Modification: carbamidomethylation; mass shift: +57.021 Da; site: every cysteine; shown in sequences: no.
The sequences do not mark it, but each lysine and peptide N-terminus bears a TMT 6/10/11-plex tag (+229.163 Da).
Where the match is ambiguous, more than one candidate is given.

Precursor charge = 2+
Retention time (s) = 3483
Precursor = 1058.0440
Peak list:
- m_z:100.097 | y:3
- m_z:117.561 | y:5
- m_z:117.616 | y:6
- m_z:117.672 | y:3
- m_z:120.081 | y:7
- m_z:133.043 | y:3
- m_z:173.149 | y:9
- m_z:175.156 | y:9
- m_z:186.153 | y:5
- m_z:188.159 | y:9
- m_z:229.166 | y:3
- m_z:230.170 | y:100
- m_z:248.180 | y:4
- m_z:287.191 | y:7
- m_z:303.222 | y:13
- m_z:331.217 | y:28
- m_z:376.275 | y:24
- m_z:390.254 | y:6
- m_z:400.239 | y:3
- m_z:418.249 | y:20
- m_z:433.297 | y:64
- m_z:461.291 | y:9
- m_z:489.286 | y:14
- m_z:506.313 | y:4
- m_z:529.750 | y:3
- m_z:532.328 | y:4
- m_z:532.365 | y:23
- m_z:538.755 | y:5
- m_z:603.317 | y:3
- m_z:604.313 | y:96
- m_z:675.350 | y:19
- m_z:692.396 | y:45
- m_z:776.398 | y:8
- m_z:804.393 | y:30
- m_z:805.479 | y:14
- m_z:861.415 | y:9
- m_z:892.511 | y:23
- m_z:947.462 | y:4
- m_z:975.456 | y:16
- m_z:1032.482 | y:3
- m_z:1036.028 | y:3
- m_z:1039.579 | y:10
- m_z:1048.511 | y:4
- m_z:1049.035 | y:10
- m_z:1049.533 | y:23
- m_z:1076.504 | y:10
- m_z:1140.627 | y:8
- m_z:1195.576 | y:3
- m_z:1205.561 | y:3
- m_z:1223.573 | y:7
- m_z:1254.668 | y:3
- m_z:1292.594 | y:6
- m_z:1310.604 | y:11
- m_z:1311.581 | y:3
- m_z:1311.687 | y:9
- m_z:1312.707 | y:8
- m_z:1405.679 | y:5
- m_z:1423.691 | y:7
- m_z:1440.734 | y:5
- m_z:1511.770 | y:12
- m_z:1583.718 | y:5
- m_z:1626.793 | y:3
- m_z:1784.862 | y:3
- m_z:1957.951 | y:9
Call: TSADAEGNTFSICVGK (confidence 99%)
Modified residues: only the fixed ones
Elemental formula: C84[13C]8H149N21[15N]2O31S
Calculated monoisotopic mass: 2114.0720 Da
Source protein: Profilin (pfn1, A0A669DI28)
Assignments:
| m/z | ion |
|---|---|
| 120.081 | imm. F |
| 133.043 | imm. C(cam) |
| 230.170 | tag ion |
| 303.222 | a1 |
| 331.217 | b1 |
| 376.275 | y1 |
| 390.254 | a2 |
| 400.239 | b2-H2O |
| 418.249 | b2 |
| 433.297 | y2 |
| 461.291 | a3 |
| 489.286 | b3 |
| 532.365 | y3 |
| 604.313 | b4 |
| 675.350 | b5 |
| 692.396 | y4 |
| 776.398 | a6 |
| 804.393 | b6 |
| 805.479 | y5 |
| 861.415 | b7 |
| 892.511 | y6 |
| 947.462 | a8 |
| 975.456 | b8 |
| 1039.579 | y7 |
| 1048.511 | a9 |
| 1049.035 | prec-H2O++ |
| 1049.533 | prec-NH3++ |
| 1076.504 | b9 |
| 1140.627 | y8 |
| 1195.576 | a10 |
| 1205.561 | b10-H2O |
| 1223.573 | b10 |
| 1254.668 | y9 |
| 1292.594 | b11-H2O |
| 1310.604 | b11 |
| 1311.687 | y10 |
| 1405.679 | b12-H2O |
| 1423.691 | b12 |
| 1440.734 | y11 |
| 1511.770 | y12 |
| 1583.718 | b13 |
| 1626.793 | y13 |
| 1784.862 | y15 |

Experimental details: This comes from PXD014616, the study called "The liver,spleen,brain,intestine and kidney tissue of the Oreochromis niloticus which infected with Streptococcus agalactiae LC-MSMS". Source organism: Oreochromis niloticus niloticus. Recorded for this sample: fraction: 10. Digested with trypsin. Instrument and fragmentation method: Q Exactive, HCD.